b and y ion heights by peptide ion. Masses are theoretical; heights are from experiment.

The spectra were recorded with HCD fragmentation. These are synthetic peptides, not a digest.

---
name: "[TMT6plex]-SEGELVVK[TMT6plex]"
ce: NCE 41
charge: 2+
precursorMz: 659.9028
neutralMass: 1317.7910
masses: [317.20,376.28,446.24,475.34,503.27,574.41,632.31,687.50,745.39,844.46,873.56,943.53,1002.60]
heights: [17,56,25,55,17,24,100,17,96,76,13,22,11]
assignment: ["b1","y1","b2","y2","b3","y3","b4","y4","b5","b6","y6","b7","y7"]

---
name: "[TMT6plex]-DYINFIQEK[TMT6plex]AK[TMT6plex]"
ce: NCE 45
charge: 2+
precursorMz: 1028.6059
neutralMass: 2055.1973
masses: [345.20,376.28,447.31,508.26,621.34,735.39,804.57,882.46,933.61,995.54,1061.67,1123.60,1174.76,1252.64,1321.82]
heights: [100,15,13,54,22,46,8,17,5,5,5,3,3,2,1]
assignment: ["b1","y1","y2","b2","b3","b4","y3","b5","y4","b6","y5","b7","y6","b8","y7"]

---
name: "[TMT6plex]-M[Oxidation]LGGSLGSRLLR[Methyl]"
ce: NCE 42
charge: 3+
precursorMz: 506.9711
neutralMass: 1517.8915
masses: [189.13,286.21,302.22,329.72,358.23,377.21,414.77,415.30,486.80,490.29,515.31,547.31,552.81,571.85,604.33,609.35,658.44,691.36,715.46,828.54,972.59,1029.62]
heights: [100,8,14,4,6,10,13,24,16,5,56,4,2,41,6,14,2,7,2,1,2,3]
assignment: ["y1","y4^2+","y2","y5^2+","y6^2+","b1","y7^2+","y3","y9^2+","b2","y10^2+","b3","b9^2+","y11^2+","b4","b10^2+","y5","b5","y6","y7","y9","y10"]

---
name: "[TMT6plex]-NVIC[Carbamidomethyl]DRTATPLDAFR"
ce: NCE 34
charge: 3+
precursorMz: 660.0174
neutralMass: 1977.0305
masses: [175.12,322.19,344.21,359.70,393.22,410.22,443.28,494.27,508.25,544.79,556.37,574.31,580.31,621.34,630.83,631.83,679.36,711.84,716.40,718.39,735.90,768.39,793.41,817.92,819.44,828.93,831.42,890.47,902.47,991.52]
heights: [42,3,12,7,90,1,17,14,4,3,18,37,5,3,24,5,2,3,4,26,7,4,100,5,6,20,19,8,8,9]
assignment: ["y1","y2","b1","y6^2+","y3","y7^2+","b2","b6^2+","y4","b7^2+","b3","y10^2+","b8^2+","y5","b9^2+","y11^2+","b10^2+","y12^2+","b4","y6","b11^2+","y13^2+","b12^2+","y14^2+","y7","b13^2+","b5","y8","b14^2+","y9"]